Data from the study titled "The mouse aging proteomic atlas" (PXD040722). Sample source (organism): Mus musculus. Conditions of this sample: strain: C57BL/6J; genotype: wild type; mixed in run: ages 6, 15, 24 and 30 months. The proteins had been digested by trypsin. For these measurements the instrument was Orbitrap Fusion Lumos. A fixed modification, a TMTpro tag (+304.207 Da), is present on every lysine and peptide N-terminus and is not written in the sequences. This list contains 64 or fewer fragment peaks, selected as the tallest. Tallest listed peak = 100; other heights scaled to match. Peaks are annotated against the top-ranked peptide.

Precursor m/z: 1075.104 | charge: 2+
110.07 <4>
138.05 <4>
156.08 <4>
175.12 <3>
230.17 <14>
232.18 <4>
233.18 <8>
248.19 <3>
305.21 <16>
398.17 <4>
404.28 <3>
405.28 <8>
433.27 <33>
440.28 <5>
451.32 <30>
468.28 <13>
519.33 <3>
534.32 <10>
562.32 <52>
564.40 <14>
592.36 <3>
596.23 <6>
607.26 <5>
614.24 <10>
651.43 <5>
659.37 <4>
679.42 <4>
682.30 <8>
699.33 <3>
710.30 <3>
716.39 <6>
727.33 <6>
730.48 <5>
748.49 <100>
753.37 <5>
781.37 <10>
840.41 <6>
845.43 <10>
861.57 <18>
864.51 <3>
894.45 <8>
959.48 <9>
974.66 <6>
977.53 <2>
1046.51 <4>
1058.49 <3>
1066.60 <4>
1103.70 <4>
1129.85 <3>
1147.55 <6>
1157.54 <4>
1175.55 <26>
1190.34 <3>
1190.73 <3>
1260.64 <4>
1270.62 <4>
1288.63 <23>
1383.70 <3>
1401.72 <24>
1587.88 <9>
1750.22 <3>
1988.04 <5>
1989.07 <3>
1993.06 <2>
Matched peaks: 305.21 = whole tag; 398.17 = int PGEN; 405.28 = a1; 433.27 = b1; 451.32 = y1; 534.32 = a2; 562.32 = b2; 564.40 = y2; 614.24 = int PGENSE; 651.43 = y3; 659.37 = b3; 716.39 = b4; 730.48 = y4-H2O; 748.49 = y4; 845.43 = b5; 861.57 = y5; 959.48 = b6; 974.66 = y6; 1046.51 = b7; 1066.60 = p-NH3 2+; 1103.70 = y7; 1147.55 = a8; 1157.54 = b8-H2O; 1175.55 = b8; 1190.73 = y8; 1260.64 = a9; 1270.62 = b9-H2O; 1288.63 = b9; 1383.70 = b10-H2O; 1401.72 = b10; 1587.88 = y12
Rank 1: QEPGENSEILPSLK
Reliability: firm, 99%
Mods: only the fixed ones | Calculated monoisotopic mass: 2148.1923 Da | Share of listed intensity explained: 74% | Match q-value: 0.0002 | Species: Mus musculus | Precursor neutral mass: 2148.193 Da | Residues whose order the peaks leave open: none